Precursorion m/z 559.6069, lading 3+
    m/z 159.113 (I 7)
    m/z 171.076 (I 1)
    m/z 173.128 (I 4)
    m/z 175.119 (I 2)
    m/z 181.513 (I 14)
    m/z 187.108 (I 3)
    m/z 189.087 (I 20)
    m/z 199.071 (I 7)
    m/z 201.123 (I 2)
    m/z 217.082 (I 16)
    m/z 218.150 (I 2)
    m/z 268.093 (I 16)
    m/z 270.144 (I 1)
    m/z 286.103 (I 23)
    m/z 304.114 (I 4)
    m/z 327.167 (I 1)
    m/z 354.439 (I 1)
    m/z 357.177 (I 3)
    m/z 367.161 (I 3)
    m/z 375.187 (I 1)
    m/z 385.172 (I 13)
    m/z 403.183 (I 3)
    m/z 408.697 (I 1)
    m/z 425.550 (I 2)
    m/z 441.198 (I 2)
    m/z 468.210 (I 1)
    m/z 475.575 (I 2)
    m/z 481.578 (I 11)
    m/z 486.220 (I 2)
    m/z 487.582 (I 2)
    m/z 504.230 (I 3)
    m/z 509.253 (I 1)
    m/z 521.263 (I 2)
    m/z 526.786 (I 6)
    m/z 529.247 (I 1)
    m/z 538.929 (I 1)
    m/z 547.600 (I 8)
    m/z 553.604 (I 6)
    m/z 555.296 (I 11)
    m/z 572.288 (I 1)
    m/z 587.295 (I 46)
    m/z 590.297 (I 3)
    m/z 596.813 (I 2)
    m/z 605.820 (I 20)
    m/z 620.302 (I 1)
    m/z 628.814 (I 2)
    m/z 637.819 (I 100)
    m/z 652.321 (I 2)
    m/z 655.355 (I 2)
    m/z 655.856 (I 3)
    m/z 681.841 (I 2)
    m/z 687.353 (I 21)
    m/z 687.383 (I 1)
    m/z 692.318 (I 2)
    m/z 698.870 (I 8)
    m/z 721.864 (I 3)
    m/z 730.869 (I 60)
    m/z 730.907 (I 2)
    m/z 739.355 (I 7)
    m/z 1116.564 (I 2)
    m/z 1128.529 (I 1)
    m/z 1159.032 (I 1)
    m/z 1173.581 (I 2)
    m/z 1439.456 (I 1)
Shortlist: {"DTSVTGPSWRPAGM[+15.9949]AK": 0.90}
Modified residues: oxidation on M14 | Calculated monoisotopic mass: 1675.7988 Da | Mass error: +0.0 ppm | Share of listed intensity explained: 79% | Bonds covered: 8 of 15 | Protein match: Uncharacterized protein (CHLRE_04g222550v5, A0A2K3DUC2) | Protein positions: 787-802 | Observed mass: 1675.799 Da | Order not shown by the fragments: P7-R10, P11-M14, A15-K16
Explained peaks:
    m/z 159.113 (I 7) [int(SV-CO)]
    m/z 171.076 (I 1) [?]
    m/z 173.128 (I 4) [?]
    m/z 175.119 (I 2) [?]
    m/z 181.513 (I 14) [?]
    m/z 187.108 (I 3) [int(SV)]
    m/z 189.087 (I 20) [a2]
    m/z 199.071 (I 7) [b2-H2O]
    m/z 201.123 (I 2) [y2-NH3]
    m/z 217.082 (I 16) [b2]
    m/z 218.150 (I 2) [y2]
    m/z 268.093 (I 16) [?]
    m/z 270.144 (I 1) [?]
    m/z 286.103 (I 23) [b3-H2O]
    m/z 304.114 (I 4) [b3]
    m/z 327.167 (I 1) [?]
    m/z 354.439 (I 1) [?]
    m/z 357.177 (I 3) [?]
    m/z 367.161 (I 3) [?]
    m/z 375.187 (I 1) [a4]
    m/z 385.172 (I 13) [b4-H2O]
    m/z 403.183 (I 3) [b4]
    m/z 408.697 (I 1) [?]
    m/z 425.550 (I 2) [?]
    m/z 441.198 (I 2) [?]
    m/z 468.210 (I 1) [?]
    m/z 475.575 (I 2) [?]
    m/z 481.578 (I 11) [?]
    m/z 486.220 (I 2) [b5-H2O]
    m/z 487.582 (I 2) [y14^3]
    m/z 504.230 (I 3) [b5]
    m/z 509.253 (I 1) [?]
    m/z 521.263 (I 2) [y15^3]
    m/z 526.786 (I 6) [?]
    m/z 529.247 (I 1) [?]
    m/z 538.929 (I 1) [?]
    m/z 547.600 (I 8) [?]
    m/z 553.604 (I 6) [precursor-H2O^3]
    m/z 555.296 (I 11) [y11-CH4SO^2]
    m/z 572.288 (I 1) [?]
    m/z 587.295 (I 46) [y11^2]
    m/z 590.297 (I 3) [y6]
    m/z 596.813 (I 2) [?]
    m/z 605.820 (I 20) [y12-CH4SO^2]
    m/z 620.302 (I 1) [?]
    m/z 628.814 (I 2) [y12-H2O^2]
    m/z 637.819 (I 100) [y12^2]
    m/z 652.321 (I 2) [?]
    m/z 655.355 (I 2) [y13-CH4SO^2]
    m/z 655.856 (I 3) [y13-CH4SO^2+i]
    m/z 681.841 (I 2) [?]
    m/z 687.353 (I 21) [y13^2]
    m/z 687.383 (I 1) [?]
    m/z 692.318 (I 2) [?]
    m/z 698.870 (I 8) [y14-CH4SO^2]
    m/z 721.864 (I 3) [y14-H2O^2]
    m/z 730.869 (I 60) [y14^2]
    m/z 730.907 (I 2) [?]
    m/z 739.355 (I 7) [?]
    m/z 1116.564 (I 2) [y10]
    m/z 1128.529 (I 1) [?]
    m/z 1159.032 (I 1) [?]
    m/z 1173.581 (I 2) [y11]
    m/z 1439.456 (I 1) [?]

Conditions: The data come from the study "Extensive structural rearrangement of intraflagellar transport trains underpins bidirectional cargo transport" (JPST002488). The sample derives from Chlamydomonas reinhardtii. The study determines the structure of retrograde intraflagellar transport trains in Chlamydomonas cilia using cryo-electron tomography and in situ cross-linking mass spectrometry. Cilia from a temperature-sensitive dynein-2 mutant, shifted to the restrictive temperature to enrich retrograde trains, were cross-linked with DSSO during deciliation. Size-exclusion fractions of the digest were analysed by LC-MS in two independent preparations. Deciliated cilia cross-linked in situ with 1 mM DSSO, acetone precipitated, reduced, alkylated, digested with trypsin/LysC, C18 desalted, fractionated by Superdex 30 size exclusion chromatography; Orbitrap Eclipse LC-MS with FAIMS at several compensation voltages. Cleavage enzyme: trypsin. Instrument for these spectra: Orbitrap Eclipse.